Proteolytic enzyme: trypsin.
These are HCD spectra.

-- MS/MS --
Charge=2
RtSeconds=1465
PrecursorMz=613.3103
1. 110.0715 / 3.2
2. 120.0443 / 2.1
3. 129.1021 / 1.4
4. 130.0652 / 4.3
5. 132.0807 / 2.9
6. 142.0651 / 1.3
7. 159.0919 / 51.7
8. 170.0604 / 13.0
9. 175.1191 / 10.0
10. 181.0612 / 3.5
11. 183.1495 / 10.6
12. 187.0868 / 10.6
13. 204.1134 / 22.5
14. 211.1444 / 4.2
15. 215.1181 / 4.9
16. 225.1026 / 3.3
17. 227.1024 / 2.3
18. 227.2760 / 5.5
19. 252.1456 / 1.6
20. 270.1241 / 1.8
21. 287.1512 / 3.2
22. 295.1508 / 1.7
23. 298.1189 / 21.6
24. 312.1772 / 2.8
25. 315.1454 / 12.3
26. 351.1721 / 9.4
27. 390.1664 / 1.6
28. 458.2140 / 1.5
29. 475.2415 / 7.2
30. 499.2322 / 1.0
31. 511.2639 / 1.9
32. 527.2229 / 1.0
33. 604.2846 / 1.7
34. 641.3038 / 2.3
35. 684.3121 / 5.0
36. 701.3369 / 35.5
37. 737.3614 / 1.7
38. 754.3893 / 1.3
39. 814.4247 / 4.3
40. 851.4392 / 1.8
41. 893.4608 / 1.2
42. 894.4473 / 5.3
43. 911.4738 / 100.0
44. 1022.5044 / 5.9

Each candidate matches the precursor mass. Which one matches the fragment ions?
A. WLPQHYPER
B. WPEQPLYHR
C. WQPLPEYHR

C: WQPLPEYHR. Matched fragment ions of the b and y series: 3 for A, 3 for B and 9 for C.

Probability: 0.99
Fragment ions: {"immonium H": 110.0715, "immonium W": 159.0919, "y1": 175.1191, "internal-PL-CO": 183.1495, "internal-PL": 211.1444, "internal-PE": 227.1024, "a2": 287.1512, "y2-NH3": 295.1508, "b2-NH3": 298.1189, "y2": 312.1772, "b2": 315.1454, "y5²⁺": 351.1721, "internal-PEY": 390.1664, "y3-NH3": 458.2140, "y3": 475.2415, "y8-H2O²⁺": 511.2639, "internal-PEYH": 527.2229, "y4": 604.2846, "y5-NH3": 684.3121, "y5": 701.3369, "internal-PLPEYH": 737.3614, "y6": 814.4247, "y7-H2O": 893.4608, "y7-NH3": 894.4473, "y7": 911.4738, "y8-NH3": 1022.5044}